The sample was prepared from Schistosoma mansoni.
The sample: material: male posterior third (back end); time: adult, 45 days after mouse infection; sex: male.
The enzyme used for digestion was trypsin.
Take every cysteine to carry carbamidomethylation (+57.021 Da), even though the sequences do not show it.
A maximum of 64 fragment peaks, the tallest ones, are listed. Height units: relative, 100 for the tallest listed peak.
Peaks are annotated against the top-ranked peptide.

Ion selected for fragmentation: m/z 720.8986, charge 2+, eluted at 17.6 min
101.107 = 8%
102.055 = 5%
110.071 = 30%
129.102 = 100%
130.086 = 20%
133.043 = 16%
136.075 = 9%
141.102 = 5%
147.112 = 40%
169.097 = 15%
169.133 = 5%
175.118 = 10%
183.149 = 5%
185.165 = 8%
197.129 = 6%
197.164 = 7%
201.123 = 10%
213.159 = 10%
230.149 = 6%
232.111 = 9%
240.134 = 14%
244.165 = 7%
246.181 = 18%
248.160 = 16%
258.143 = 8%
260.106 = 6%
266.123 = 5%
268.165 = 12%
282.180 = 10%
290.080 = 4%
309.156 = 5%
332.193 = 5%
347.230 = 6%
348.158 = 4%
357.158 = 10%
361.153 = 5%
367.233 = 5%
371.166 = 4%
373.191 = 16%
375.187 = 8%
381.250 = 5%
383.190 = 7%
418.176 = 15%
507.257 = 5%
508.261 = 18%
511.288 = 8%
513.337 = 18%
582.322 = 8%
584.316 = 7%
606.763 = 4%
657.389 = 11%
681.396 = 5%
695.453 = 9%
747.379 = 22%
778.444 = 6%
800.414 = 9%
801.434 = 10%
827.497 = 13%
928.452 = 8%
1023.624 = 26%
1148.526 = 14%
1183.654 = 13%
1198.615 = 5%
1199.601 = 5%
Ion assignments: 147.112 y1 | 246.181 y2 | 513.337 y5 | 827.497 y8 | 1023.624 y10 | 1183.654 y11 | 258.143 b2 | 418.176 b3 | 928.452 b8 | 129.102 y1-H2O | 130.086 y1-NH3 | 240.134 b2-H2O | 101.107 a1 | 230.149 a2 | 268.165 internal PAV | 357.158 internal CPV | 367.233 internal PAVV | 383.190 internal PVGE | 511.288 internal PVGEK | 102.055 immonium E | 133.043 immonium C(cam)
Ranking:
- KECPVGEKPAVVK | 99%
Chemical formula: C63H109N17O19S; Calculated mass: 1439.7806 Da; Precursor mass error: +1.4 ppm; From protein: 40S ribosomal protein S15 (G4VJN9); Protein's organism: Schistosoma mansoni; Residues the ladder does not order: K1-E2, P4-V5, G6-K8, P9-V11